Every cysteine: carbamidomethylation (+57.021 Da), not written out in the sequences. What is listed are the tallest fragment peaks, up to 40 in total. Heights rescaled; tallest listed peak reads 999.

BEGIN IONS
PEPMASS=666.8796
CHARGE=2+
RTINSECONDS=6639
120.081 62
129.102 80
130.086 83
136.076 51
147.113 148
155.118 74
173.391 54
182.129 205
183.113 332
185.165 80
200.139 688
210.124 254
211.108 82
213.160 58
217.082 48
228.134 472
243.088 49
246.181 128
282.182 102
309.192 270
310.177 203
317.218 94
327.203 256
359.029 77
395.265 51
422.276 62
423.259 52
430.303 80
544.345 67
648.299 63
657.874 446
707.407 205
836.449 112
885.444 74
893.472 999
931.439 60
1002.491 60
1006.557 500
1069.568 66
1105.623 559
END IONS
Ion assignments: y1 (147.113), y2 (246.181), y3 (317.218), y4 (430.303), y5 (544.345), y6 (707.407), y7 (836.449), y8 (893.472), y9 (1006.557), y10 (1105.623), b2 (228.134), b3 (327.203), y1-H2O (129.102), y1-NH3 (130.086), b2-H2O (210.124), b2-NH3 (211.108), b3-H2O (309.192), b3-NH3 (310.177), b4-H2O (422.276), b4-NH3 (423.259), b8-H2O (885.444), b10-H2O (1069.568), a2 (200.139), precursor-H2O++ (657.874), VL-CO internal (185.165), VL internal (213.160), immonium Y (136.076)
Suggested sequence: QVVLGEYNLAVK (99%)
Molecular formula: C61H101N15O18; Precursor error: -0.2 ppm; Bond coverage: 10 of 11; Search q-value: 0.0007; Measured neutral mass: 1331.745 Da; Order taken from the database: Q1-V2

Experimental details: Label-free metaproteomics of stool microbes from healthy volunteers and ulcerative colitis patients, run in parallel with 16S rRNA sequencing, to find proteins differing between the groups. A subset of samples was also enriched with a biotinylated fluorophosphonate probe to profile active serine hydrolases. Conditions of this sample: organism: human gut microbiota; material: fecal microbes (stool). The protease here was trypsin. For these measurements the instrument was Orbitrap Fusion and fragmentation was done by HCD.